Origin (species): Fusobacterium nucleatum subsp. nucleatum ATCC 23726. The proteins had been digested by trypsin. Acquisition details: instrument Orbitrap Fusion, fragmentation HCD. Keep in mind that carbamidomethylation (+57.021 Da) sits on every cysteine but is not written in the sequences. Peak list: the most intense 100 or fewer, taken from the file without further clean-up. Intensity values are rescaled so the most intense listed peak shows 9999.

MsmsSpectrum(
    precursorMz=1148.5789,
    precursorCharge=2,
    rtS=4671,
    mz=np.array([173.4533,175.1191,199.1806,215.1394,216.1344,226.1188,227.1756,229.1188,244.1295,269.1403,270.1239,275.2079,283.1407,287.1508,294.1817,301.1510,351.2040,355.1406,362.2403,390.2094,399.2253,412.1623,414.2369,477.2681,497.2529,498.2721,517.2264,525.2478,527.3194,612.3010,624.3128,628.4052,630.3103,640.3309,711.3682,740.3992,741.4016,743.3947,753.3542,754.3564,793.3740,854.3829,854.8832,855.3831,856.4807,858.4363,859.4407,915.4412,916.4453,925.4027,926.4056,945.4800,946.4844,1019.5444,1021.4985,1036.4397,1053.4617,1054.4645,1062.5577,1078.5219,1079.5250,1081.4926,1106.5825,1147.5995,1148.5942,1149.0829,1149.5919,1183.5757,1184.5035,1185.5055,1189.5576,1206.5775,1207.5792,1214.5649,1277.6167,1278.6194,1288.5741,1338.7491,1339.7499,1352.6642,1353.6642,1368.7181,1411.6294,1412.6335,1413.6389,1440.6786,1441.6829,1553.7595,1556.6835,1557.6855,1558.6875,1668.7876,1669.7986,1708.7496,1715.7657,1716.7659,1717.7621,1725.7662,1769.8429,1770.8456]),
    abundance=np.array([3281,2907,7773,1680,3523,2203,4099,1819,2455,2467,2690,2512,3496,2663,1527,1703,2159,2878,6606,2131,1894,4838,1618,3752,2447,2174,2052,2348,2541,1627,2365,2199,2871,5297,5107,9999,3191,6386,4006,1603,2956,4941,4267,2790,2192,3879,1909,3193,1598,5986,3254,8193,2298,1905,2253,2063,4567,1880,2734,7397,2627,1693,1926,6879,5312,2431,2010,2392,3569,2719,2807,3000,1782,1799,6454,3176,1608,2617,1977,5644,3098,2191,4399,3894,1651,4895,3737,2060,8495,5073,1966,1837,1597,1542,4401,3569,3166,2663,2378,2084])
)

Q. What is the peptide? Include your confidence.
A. IIGDKTDLYAQGYFAYDSKK [99%]

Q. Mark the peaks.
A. a2 at 199.1806 | b2 at 227.1756 | y2 at 275.2079 | int(GDK) at 301.1510 | y3 at 362.2403 | b4 at 399.2253 | int(IGDK) at 414.2369 | y4 at 477.2681 | b5 at 527.3194 | y11-H2O++ at 630.3103 | y5 at 640.3309 | y6 at 711.3682 | b7 at 743.3947 | b8 at 856.4807 | y7 at 858.4363 | y7 iso1 at 859.4407 | b9 at 1019.5444 | y8 at 1021.4985 | y9 at 1078.5219 | y9 iso1 at 1079.5250 | y10-NH3 at 1189.5576 | y10 at 1206.5775 | y10 iso1 at 1207.5792 | y11 at 1277.6167 | y11 iso1 at 1278.6194 | y12 at 1440.6786 | y12 iso1 at 1441.6829 | y13 at 1553.7595 | y14 at 1668.7876 | y14 iso1 at 1669.7986 | y15 at 1769.8429 | y15 iso1 at 1770.8456